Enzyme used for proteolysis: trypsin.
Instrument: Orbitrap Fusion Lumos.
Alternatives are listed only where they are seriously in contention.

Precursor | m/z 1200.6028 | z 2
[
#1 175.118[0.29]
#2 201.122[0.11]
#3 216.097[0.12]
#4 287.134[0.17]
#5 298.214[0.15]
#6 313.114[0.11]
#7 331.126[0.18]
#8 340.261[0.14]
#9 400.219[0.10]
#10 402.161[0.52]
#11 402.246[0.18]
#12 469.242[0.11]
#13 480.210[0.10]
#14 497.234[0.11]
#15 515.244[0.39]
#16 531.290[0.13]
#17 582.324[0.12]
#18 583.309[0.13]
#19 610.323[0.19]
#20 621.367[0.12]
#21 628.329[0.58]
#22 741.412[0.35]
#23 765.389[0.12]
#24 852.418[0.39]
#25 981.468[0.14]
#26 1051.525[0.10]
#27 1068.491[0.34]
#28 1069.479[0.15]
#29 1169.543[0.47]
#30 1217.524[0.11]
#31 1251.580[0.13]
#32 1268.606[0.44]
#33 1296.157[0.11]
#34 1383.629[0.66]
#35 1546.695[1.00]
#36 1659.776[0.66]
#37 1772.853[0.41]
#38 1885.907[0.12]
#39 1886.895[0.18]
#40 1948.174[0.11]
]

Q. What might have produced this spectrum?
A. DSQALLLLYDVTSESSFENIR
Estimated confidence: very high, 99%

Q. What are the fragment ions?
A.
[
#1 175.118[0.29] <y1>
#2 201.122[0.11] <int VT>
#3 216.097[0.12] <int SQ>
#4 287.134[0.17] <int SQA>
#5 298.214[0.15] <int ALL>
#6 313.114[0.11] <b3-H2O>
#7 331.126[0.18] <b3>
#8 340.261[0.14] <int LLL>
#9 400.219[0.10] <int SQAL>
#10 402.161[0.52] <b4>
#11 402.246[0.18] <y3>
#12 469.242[0.11] <n/a>
#13 480.210[0.10] <n/a>
#14 497.234[0.11] <b5-H2O>
#15 515.244[0.39] <b5>
#16 531.290[0.13] <y4>
#17 582.324[0.12] <n/a>
#18 583.309[0.13] <n/a>
#19 610.323[0.19] <b6-H2O>
#20 621.367[0.12] <n/a>
#21 628.329[0.58] <b6>
#22 741.412[0.35] <b7>
#23 765.389[0.12] <y6>
#24 852.418[0.39] <y7>
#25 981.468[0.14] <y8>
#26 1051.525[0.10] <n/a>
#27 1068.491[0.34] <y9>
#28 1069.479[0.15] <n/a>
#29 1169.543[0.47] <y10>
#30 1217.524[0.11] <n/a>
#31 1251.580[0.13] <y11-NH3>
#32 1268.606[0.44] <y11>
#33 1296.157[0.11] <n/a>
#34 1383.629[0.66] <y12>
#35 1546.695[1.00] <y13>
#36 1659.776[0.66] <y14>
#37 1772.853[0.41] <y15>
#38 1885.907[0.12] <n/a>
#39 1886.895[0.18] <n/a>
#40 1948.174[0.11] <n/a>
]

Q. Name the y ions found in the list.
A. y1, y3, y4, y6, y7, y8, y9, y10, y11, y12, y13, y14 and y15.

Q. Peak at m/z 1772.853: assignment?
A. The peak at m/z 1772.853 is assigned to y15, which represents the last 15 residues (LLYDVTSESSFENIR), charge 1+.

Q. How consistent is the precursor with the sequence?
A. The calculated value is m/z 1200.6001, and the resulting error is +2.3 ppm.